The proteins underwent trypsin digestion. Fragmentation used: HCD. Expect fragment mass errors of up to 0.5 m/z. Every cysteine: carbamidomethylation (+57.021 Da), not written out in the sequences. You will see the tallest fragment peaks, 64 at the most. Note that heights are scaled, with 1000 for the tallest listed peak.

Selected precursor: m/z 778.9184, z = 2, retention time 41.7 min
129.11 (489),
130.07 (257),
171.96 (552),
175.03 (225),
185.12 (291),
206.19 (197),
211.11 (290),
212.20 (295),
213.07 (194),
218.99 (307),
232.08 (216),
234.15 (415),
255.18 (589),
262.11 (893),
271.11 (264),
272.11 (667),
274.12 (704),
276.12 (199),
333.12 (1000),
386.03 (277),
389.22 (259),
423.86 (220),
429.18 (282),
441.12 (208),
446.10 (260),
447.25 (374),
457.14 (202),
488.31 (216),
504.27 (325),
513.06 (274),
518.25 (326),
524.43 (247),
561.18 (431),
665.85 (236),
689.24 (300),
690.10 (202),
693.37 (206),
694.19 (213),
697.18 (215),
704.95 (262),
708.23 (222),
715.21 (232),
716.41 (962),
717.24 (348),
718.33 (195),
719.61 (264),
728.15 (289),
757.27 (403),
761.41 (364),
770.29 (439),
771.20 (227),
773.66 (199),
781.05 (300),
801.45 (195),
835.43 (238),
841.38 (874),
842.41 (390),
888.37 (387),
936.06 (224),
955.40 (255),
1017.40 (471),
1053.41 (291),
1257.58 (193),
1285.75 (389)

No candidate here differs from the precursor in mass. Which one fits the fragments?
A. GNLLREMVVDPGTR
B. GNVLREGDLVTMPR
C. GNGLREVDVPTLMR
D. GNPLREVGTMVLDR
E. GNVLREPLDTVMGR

It is B, GNVLREGDLVTMPR.

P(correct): 0.99
Fragment matches:
175.03: y1
272.11: y2
504.27: y4
716.41: y6
888.37: y8
1017.40: y9
693.37: y12(2+)
171.96: b2
271.11: b3
841.38: b8
1053.41: b10
1285.75: b12
1257.58: a12
717.24: y6+i
842.41: b8+i